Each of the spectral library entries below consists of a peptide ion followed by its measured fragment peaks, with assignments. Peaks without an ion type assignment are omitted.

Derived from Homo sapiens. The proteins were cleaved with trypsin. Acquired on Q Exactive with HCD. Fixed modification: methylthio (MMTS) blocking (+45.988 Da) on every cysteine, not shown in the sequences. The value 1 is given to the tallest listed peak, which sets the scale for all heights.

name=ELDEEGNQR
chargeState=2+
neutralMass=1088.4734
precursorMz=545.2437
"ProductMz","Relative","Annotation"
"84.0449","0.17","imm E-H2O"
"86.0971","0.41","imm L/I"
"88.0399","0.21","imm D"
"102.0554","0.34","a1"
"175.1193","0.36","y1"
"215.1391","1.00","a2"
"217.0814","0.14","DE-CO internal"
"225.1235","0.41","b2-H2O"
"229.1184","0.04","LD internal"
"243.1339","0.19","b2"
"245.0767","0.55","DE internal"
"259.0916","0.05","EE internal"
"286.1483","0.05","y2-NH3"
"303.1783","0.19","y2"
"340.1508","0.34","b3-H2O"
"374.1184","0.05","DEE internal"
"415.1785","0.05","y7-H2O^2"
"417.2204","0.10","y3"
"474.2416","1.00","y4"
"585.2763","0.06","y5-H2O"
"603.2859","0.69","y5"
"732.3265","0.39","y6"
"830.3275","0.05","y7-NH3"
"847.3528","0.82","y7"
$$$$
Probability correct: 99%

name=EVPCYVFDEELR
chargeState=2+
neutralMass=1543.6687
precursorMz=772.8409
"ProductMz","Relative","Annotation"
"120.0811","0.36","imm F"
"136.0756","0.27","imm Y"
"175.1192","0.36","y1"
"201.1234","0.68","a2"
"211.1074","0.09","b2-H2O"
"219.0623","0.62","PC-CO internal"
"229.1183","0.16","b2"
"247.0569","0.72","PC internal"
"288.2025","0.20","y2"
"308.1624","0.05","b3-H2O"
"326.1696","0.05","b3"
"410.1209","0.75","PCY internal"
"417.2474","0.05","y3"
"457.1584","0.04","b4-H2O"
"509.1876","0.18","VPCY internal"
"546.2859","0.27","y4"
"658.7850","0.43","y10^2"
"661.3128","0.29","y5"
"808.3836","1.00","y6"
"907.4540","0.56","y7"
"1070.5162","0.72","y8"
"1219.5103","0.44","y9"
"1316.5646","0.45","y10"
$$$$
Probability correct: 99%

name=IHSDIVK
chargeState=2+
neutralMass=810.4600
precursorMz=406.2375
"ProductMz","Relative","Annotation"
"60.0453","0.05","imm S"
"72.0816","0.62","imm V"
"84.0815","0.42","imm K-NH3"
"86.0971","1.00","imm L/I"
"88.0399","0.05","imm D"
"110.0717","0.46","imm H"
"129.1025","0.58","y1-H2O"
"130.0865","0.35","y1-NH3"
"147.1129","0.70","y1"
"223.1550","0.10","a2"
"246.1811","0.16","y2"
"251.1504","0.36","b2"
"316.1499","0.12","SDI internal"
"340.1255","0.06","HSD internal"
"340.6898","0.11","y6-H2O^2"
"349.6954","0.88","y6^2"
"359.2662","0.06","y3"
"397.2314","0.04","precursor-H2O^2"
"453.2100","0.14","b4"
"561.3256","0.25","y5"
"566.2934","0.10","b5"
"698.3785","0.10","y6"
$$$$
Probability correct: 99%